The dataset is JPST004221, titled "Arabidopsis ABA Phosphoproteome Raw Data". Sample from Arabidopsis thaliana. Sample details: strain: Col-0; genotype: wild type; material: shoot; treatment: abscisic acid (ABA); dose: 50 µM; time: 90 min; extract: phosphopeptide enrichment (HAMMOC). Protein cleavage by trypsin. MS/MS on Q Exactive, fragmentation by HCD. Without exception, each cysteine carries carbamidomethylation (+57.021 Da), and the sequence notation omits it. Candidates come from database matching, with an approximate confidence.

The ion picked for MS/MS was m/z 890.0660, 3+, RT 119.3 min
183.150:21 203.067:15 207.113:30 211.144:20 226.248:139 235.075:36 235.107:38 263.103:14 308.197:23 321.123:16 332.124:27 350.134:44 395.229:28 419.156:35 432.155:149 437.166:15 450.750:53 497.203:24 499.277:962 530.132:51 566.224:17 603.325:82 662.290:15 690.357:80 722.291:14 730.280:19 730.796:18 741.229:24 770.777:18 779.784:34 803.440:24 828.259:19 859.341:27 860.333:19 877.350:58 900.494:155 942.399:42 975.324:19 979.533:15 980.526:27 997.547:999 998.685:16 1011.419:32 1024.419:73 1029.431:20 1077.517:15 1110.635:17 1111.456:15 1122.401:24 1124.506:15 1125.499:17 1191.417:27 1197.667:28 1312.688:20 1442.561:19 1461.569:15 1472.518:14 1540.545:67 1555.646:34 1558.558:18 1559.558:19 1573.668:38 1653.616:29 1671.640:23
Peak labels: 603.33 (y5+); 690.36 (y6+); 803.44 (y7+); 900.49 (y8+); 450.75 (y8++); 997.55 (y9+); 499.28 (y9++); 1110.64 (y10+); 1197.67 (y11+); 1312.69 (y12+); 235.08 (b2+); 530.13 (b4+); 741.23 (b6+); 828.26 (b7+); 975.32 (b8+); 1122.40 (b9+); 1558.56 (b13+); 1671.64 (b14+); 979.53 (y9-H2O+); 980.53 (y9-NH3+); 432.16 (b4-H3PO4+); 730.28 (b7-H3PO4+); 877.35 (b8-H3PO4+); 1024.42 (b9-H3PO4+); 1111.46 (b10-H3PO4+); 1191.42 (b10-H2O+); 1540.55 (b13-H2O+); 1573.67 (b14-H3PO4+); 1653.62 (b14-H2O+); 183.15 (internal-LP-CO); 203.07 (internal-DS); 207.11 (internal-SF-CO); 211.14 (internal-LP); 235.11 (internal-SF); 263.10 (internal-FD); 308.20 (internal-LPP); 332.12 (internal-SFD-H2O); 350.13 (internal-SFD); 395.23 (internal-SLPP); 437.17 (internal-SFDS); 497.20 (internal-FSFD); 1559.56 (b13+ isotope)
Sequence: SM(ox)S(ph)QPNSFFSFDSLPPLSPSPFR
Reliability: 80%
Also possible: S(ph)M(ox)SQPNSFFSFDSLPPLSPSPFR (20%)
The site of the modification is ambiguous.
Precursor neutral mass: 2667.176 Da